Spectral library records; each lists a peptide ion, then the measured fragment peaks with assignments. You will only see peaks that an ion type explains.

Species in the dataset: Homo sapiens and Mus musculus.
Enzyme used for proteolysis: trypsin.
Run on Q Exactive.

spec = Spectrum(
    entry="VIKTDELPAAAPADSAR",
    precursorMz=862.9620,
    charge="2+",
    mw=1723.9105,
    peaks=[(175.1183, 2.8, "y1"), (185.1642, 7.3, "a2"), (213.1588, 2.8, "b2"), (242.1847, 3.2, "int(IK)"), (333.1866, 11.1, "y3"), (341.2541, 1.6, "b3"), (345.1760, 2.8, "int(KTD)"), (346.1223, 3.7, "int(TDE)"), (442.3004, 5.0, "b4"), (458.2579, 1.4, "int(IKTD)"), (459.2063, 5.8, "int(TDEL)"), (474.2161, 3.1, "int(KTDE)"), (557.3291, 4.5, "b5"), (599.2785, 1.1, "y6-NH3"), (616.3029, 12.8, "y6"), (658.3761, 1.1, "a6"), (668.3604, 1.4, "b6-H2O"), (686.3683, 4.8, "b6"), (687.3415, 8.1, "y7"), (747.8798, 1.8, "y15-H2O^2"), (756.8838, 18.0, "y15^2"), (771.4596, 4.0, "a7"), (781.4417, 2.6, "b7-H2O"), (799.4529, 13.8, "b7"), (813.4283, 2.0, "y16^2"), (829.4155, 4.8, "y9"), (853.9565, 3.1, "precursor-H2O^2"), (926.4659, 100.0, "y10"), (1038.5751, 2.0, "b10"), (1039.5502, 13.2, "y11"), (1109.6135, 2.4, "b11"), (1150.5775, 1.3, "y12-H2O"), (1168.5909, 7.9, "y12"), (1283.6174, 10.6, "y13"), (1384.6675, 22.1, "y14"), (1512.7565, 4.3, "y15")]
)
Chance of being right: 99%